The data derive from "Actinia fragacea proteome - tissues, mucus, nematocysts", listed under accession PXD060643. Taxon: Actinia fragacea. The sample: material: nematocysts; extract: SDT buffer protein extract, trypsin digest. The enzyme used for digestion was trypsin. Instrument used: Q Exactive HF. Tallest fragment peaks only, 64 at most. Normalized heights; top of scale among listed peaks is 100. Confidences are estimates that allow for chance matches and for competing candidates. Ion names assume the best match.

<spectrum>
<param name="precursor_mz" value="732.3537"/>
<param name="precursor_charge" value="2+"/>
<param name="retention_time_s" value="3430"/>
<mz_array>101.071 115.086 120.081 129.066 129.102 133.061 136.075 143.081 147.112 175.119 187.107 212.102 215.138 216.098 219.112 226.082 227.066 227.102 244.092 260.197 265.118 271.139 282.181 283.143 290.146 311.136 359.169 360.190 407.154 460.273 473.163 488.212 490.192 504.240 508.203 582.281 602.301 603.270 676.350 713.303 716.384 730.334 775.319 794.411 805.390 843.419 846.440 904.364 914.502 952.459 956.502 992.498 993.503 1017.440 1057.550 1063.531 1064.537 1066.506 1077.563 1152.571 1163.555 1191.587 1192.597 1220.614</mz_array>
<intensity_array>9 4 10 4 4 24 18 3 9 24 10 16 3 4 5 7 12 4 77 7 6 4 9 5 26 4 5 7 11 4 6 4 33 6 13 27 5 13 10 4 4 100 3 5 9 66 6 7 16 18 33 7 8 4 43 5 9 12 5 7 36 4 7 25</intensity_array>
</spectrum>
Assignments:
101.071,Imm-Q
136.075,Imm-Y
175.119,y1
215.138,int TI
216.098,a2
226.082,b2-18
227.066,b2-17
227.102,int PE
244.092,b2
265.118,int YT
290.146,y2
407.154,b3
490.192,b4-18
504.240,y4
508.203,b4
602.301,y10-17^2
603.270,b5-18
713.303,y6-17
730.334,y6
843.419,y7
956.502,y8
1057.550,y9
1220.614,y10
Shortlist:
#1 DQYTILPEVDDR: confident
Modifications: none; Share of listed intensity explained: 61%; Backbone bonds with an ion: 8 of 11; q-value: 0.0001; From protein: Uricase (LOC116298613, A0A6P8I6M1); Protein positions: 170-181; Observed mass: 1462.693 Da